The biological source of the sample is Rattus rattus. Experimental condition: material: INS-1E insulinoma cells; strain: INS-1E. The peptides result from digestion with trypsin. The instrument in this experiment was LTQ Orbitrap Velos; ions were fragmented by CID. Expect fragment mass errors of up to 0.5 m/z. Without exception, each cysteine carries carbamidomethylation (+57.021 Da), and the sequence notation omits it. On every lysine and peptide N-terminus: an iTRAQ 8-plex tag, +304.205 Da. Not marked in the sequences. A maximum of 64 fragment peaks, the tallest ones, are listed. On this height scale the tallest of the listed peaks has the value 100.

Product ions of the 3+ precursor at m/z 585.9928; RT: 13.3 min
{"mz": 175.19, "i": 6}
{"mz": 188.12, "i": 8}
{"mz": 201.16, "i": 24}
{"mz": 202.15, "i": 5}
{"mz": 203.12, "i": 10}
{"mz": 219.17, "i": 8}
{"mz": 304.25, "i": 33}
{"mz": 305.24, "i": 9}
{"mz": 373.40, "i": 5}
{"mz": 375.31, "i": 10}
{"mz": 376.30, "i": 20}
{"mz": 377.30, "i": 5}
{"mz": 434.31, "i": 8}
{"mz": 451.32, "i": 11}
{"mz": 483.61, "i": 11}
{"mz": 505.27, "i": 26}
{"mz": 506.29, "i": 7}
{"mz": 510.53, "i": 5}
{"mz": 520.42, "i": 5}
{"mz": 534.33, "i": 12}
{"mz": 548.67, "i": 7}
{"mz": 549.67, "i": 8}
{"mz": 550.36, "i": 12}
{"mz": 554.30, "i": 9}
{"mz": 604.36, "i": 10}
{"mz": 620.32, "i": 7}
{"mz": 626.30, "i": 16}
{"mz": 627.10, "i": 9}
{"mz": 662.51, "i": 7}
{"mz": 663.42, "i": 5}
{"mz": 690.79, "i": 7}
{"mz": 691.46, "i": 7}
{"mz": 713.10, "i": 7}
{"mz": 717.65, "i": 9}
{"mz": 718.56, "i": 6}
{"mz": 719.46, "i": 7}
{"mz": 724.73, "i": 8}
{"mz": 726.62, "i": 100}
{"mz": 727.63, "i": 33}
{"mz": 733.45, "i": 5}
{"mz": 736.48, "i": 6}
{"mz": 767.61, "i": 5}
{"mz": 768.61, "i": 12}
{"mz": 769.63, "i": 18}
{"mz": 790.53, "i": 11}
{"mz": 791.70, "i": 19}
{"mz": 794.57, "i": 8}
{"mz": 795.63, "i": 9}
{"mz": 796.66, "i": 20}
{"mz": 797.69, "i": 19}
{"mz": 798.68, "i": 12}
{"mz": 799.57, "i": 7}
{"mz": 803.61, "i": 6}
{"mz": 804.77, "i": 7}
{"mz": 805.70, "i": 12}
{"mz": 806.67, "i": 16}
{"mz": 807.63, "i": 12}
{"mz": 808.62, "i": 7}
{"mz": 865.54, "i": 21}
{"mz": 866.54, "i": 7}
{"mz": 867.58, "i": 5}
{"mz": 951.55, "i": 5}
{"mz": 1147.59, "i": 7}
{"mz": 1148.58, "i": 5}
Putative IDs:
#1 AEVGEKTEER (0.99)
Calculated monoisotopic mass: 1754.9624 Da
Explained intensity: 36%
Cleavages seen: 8 of 9
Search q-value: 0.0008
From protein: Lamina-associated polypeptide 2, isoform beta (Tmpo, Q62733)
Neutral mass: 1754.957 Da
Peak annotations:
y1: 175.19
y2: 304.25
b1: 376.30
b1+i: 377.30
b2: 505.27
b2+i: 506.29
y4: 534.33
b3: 604.36
y8(2+): 626.30
b7(2+): 662.51
b8(2+): 726.62
b5: 790.53
b9(2+): 791.70